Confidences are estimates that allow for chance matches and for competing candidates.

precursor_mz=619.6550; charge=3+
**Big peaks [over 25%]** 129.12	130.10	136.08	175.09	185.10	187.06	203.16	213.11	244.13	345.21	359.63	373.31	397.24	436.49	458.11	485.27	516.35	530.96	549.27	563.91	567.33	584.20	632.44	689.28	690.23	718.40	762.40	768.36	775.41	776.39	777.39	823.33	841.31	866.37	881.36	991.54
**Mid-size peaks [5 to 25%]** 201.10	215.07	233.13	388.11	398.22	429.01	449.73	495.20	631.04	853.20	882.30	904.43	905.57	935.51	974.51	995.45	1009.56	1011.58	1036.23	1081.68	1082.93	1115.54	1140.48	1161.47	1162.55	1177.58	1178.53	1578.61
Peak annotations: Imm-Y (136.08); y1 (175.09); y3 (345.21); y6^2 (359.63); y7^2 (388.11); y4 (458.11); b6-H2O (549.27); b6 (567.33); y6 (718.40); y7 (775.41); b9 (866.37); y8 (904.43); y8+i (905.57); b10-H2O (935.51); y9-NH3 (974.51); y9 (991.54); y11 (1177.58)
Proposed peptide: HGATSLLDASEGPYLVAR, 99%
Modified residues: none
Elemental formula: C81H129N23O27
Matched intensity: 31%
Backbone bonds with an ion: 9 of 17
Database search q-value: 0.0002
Measured neutral mass: 1855.943 Da
Order not fixed by the main ion series: H1-L6, D8-A9, P13-Y14, V16-A17

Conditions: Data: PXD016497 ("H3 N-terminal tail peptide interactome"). The sample was taken from Xenopus laevis. The sample: material: egg extract; extract: biotinylated H3.3 N-terminal tail peptide pull-down, streptavidin beads. The digest was prepared with trypsin. Tandem mass spectra were obtained on Orbitrap Fusion by means of HCD fragmentation. Fragment tolerance: 0.5 m/z.